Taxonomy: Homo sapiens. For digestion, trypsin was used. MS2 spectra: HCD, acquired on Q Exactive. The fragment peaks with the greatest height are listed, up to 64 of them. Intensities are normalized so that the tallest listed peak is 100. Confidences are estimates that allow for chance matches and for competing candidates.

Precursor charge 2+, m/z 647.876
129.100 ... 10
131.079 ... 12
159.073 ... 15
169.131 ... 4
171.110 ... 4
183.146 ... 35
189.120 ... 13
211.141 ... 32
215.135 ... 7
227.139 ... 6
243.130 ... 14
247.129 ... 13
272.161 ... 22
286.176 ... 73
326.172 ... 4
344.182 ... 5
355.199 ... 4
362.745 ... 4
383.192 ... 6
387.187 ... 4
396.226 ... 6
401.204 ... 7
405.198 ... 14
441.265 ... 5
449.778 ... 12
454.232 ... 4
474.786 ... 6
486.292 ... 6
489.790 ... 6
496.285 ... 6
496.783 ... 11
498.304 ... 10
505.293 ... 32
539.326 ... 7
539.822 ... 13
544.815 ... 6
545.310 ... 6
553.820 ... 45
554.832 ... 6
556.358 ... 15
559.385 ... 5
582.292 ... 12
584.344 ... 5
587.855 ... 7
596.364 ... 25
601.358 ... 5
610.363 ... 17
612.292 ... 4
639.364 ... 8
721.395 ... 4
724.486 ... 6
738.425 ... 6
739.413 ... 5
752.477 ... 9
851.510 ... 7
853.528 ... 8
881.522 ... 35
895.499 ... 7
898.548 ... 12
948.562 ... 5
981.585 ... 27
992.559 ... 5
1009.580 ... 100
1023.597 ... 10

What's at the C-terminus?
That is glycine (G).

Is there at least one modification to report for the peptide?
No modifications to list.

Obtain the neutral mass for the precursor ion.
1293.737 Da = 2 × (m/z − 1.00728).

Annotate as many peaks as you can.
286.18 is y3 | 895.50 is y8 | 1023.60 is y9 | 272.16 is b3 | 556.36 is b5 | 752.48 is b7 | 881.52 is b8 | 441.27 is b8^2+ | 1009.58 is b9 | 505.29 is b9^2+ | 553.82 is b10^2+ | 610.36 is b11^2+ | 396.23 is y4-18 | 721.40 is y7-18 | 539.33 is b5-17 | 992.56 is b9-17 | 496.29 is b9-18^2+ | 496.78 is b9-17^2+ | 544.82 is b10-18^2+ | 545.31 is b10-17^2+ | 601.36 is b11-18^2+ | 724.49 is a7 | 853.53 is a8 | 981.59 is a9 | 639.36 is precursor-17^2+ | 326.17 is int. PVE | 454.23 is int. PVEQ

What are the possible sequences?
{"SALKRPVEQPLG": "99%"}

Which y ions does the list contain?
y3, y8 and y9.

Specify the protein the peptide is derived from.
Gap junction alpha-8 protein (GJA8, P48165), residues 234 to 245.